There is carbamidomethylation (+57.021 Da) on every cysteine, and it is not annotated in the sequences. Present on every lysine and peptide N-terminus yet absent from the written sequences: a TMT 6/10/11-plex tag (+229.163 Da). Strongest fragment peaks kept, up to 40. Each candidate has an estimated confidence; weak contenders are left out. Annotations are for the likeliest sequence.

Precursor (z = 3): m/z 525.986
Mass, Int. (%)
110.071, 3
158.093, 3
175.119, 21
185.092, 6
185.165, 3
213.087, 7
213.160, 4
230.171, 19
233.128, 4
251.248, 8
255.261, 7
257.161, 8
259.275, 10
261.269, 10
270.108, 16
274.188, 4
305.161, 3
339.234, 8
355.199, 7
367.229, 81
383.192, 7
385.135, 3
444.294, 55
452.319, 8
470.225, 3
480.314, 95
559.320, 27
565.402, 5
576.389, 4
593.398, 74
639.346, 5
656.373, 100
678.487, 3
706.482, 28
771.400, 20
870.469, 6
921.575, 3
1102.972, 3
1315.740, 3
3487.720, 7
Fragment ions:
ion	m/z
Imm-H	110.071
y_1-NH3	158.093
y_1	175.119
internal DP-CO	185.092
internal LV-CO	185.165
internal DP	213.087
internal LV	213.160
intact tag	230.171
y_2-NH3	257.161
internal PDG	270.108
y_2	274.188
a_1	339.234
b_1	367.229
internal PDGI	383.192
internal DPDG	385.135
y_4	444.294
a_2	452.319
b_2	480.314
y_5	559.320
a_3	565.402
b_3	593.398
y_6-NH3	639.346
y_6	656.373
a_4	678.487
b_4	706.482
y_7	771.400
y_8	870.469
Best match: HLLLVDPDGIVR
Est. probability: 99%
PTMs: only the fixed ones; Formula: C69[13C]4H123N18[15N]O19; Explained intensity: 90%; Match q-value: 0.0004; Neutral mass: 1574.936 Da

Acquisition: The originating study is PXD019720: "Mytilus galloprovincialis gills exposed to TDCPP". The biological source of the sample is Mytilus galloprovincialis. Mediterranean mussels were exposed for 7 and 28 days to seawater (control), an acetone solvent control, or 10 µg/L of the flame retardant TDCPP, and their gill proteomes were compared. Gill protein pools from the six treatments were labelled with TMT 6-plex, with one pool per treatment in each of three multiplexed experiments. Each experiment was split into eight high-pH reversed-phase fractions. Conditions of this sample: run type: fraction series; material: gills; mixed conditions: control, solvent control (acetone) and TDCPP 10 µg/L at 7 and 28 days; extract: high pH reversed-phase peptide fraction; fraction: fraction 5. Protease for the digest: trypsin. Instrument for these spectra: LTQ Orbitrap Elite.